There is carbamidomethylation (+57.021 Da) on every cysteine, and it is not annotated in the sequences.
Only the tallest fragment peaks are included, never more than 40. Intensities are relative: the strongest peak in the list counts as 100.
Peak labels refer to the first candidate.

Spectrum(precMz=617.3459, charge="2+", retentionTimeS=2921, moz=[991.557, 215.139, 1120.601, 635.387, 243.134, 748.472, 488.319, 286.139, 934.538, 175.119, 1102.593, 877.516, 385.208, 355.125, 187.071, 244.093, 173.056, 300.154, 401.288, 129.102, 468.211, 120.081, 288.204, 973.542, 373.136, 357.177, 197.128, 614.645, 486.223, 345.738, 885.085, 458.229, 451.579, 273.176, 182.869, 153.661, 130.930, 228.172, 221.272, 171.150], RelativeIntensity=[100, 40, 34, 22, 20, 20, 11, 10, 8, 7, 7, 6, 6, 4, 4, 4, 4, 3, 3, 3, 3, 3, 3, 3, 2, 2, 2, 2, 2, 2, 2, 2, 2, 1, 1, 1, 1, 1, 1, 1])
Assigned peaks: 175.119: y1 +R | 288.204: y2 +L | 401.288: y3 +L | 488.319: y4 +S | 635.387: y5 +F | 748.472: y6 +L | 877.516: y7 +E | 934.538: y8 +G | 991.557: y9 +G | 1120.601: y10 +E | 243.134: b2 +IE | 300.154: b3 +G | 357.177: b4 +G | 486.223: b5 +E | 973.542: y9-H2O | 1102.593: y10-H2O | 468.211: b5-H2O | 215.139: a2 | 458.229: a5 | 187.071: internal-EG | 244.093: internal-EGG | 373.136: internal-EGGE | 120.081: F immonium
Candidate sequences:
* IEGGELFSLLR (99%)
Modified residues: none
Molecular formula: C56H92N14O17
Matched intensity: 87%
Precursor neutral mass: 1232.677 Da
Order not fixed by the main ion series: none

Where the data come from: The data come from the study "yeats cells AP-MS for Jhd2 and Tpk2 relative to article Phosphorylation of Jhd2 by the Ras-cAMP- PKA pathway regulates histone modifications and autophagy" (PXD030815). The sample was obtained from Saccharomyces cerevisiae. Sample conditions: material: affinity-purified protein complexes from cell lysate; medium: YPD rich medium; time: grown to OD600 1.0; extract: anti-FLAG or IgG bead affinity purification, on-bead trypsin digest. The sample was digested using trypsin. Spectra from Q Exactive HF, fragmentation method HCD.